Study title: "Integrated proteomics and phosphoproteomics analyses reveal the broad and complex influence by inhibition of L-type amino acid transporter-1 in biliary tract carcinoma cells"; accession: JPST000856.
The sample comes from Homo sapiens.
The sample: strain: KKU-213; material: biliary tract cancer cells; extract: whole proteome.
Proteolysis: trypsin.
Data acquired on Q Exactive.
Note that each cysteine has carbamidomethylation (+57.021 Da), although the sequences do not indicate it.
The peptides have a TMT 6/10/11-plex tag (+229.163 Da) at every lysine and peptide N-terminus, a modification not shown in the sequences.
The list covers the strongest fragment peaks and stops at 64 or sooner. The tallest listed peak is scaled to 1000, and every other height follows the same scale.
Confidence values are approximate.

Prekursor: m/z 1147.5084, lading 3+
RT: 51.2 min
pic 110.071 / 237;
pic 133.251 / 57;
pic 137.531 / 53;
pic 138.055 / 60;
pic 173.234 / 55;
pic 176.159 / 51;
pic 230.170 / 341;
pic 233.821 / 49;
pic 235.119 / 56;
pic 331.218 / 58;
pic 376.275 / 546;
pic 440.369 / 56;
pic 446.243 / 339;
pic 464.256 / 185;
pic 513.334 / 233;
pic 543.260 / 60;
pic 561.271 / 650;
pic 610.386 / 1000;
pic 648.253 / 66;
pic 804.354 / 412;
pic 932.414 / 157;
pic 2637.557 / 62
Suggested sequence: TDN(+0.98)AGDQHGGGGGGGGGAGAAGGGGGGENYDDPHK (toss-up, 60%)
Precursor neutral mass: 3439.503 Da
Fragment annotation:
110.071 imm H
230.170 tag ion
235.119 internal PH
331.218 b1
376.275 y1
446.243 b2
513.334 y2
543.260 b3-H2O
561.271 b3
610.386 y3
804.354 b6
932.414 b7